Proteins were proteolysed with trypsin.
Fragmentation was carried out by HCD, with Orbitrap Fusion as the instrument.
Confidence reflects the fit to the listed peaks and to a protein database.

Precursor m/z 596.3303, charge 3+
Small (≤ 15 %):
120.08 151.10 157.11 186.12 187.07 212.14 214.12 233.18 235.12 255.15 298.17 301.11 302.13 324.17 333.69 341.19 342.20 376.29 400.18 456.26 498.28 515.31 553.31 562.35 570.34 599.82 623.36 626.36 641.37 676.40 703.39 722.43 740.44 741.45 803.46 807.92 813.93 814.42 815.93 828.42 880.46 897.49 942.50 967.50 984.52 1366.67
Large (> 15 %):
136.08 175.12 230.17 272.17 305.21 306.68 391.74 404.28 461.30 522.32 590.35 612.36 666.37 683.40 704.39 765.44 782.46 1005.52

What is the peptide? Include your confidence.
{"[+304.2071]-VGENVSDVAPSRPR": "firm, 99%"}

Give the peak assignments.
157.11 is y1-H2O, 175.12 is y1, 186.12 is int. NV-CO, 187.07 is int. GE, 214.12 is int. NV, 255.15 is y2-NH3, 272.17 is y2, 298.17 is y5-NH3^2, 301.11 is int. GEN, 302.13 is int. VSD, 305.21 is intact tag, 306.68 is y5^2, 333.69 is y6-NH3^2, 341.19 is int. PSR, 342.20 is y6^2, 376.29 is a1, 391.74 is y7^2, 400.18 is int. GENV, 404.28 is b1, 461.30 is b2, 498.28 is y4-NH3, 515.31 is y4, 562.35 is a3, 590.35 is b3, 612.36 is y5, 666.37 is y6-NH3, 676.40 is a4, 683.40 is y6, 704.39 is b4, 765.44 is y7-NH3, 782.46 is y7, 803.46 is b5, 880.46 is y8-NH3, 897.49 is y8, 967.50 is y9-NH3, 984.52 is y9, 1005.52 is b7, 1366.67 is y13-NH3

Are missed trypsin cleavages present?
None.

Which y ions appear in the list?
y1, y2, y4, y5, y6, y7, y8 and y9.

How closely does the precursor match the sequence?
The calculated m/z equals 596.3292; accordingly, the error equals +1.8 ppm.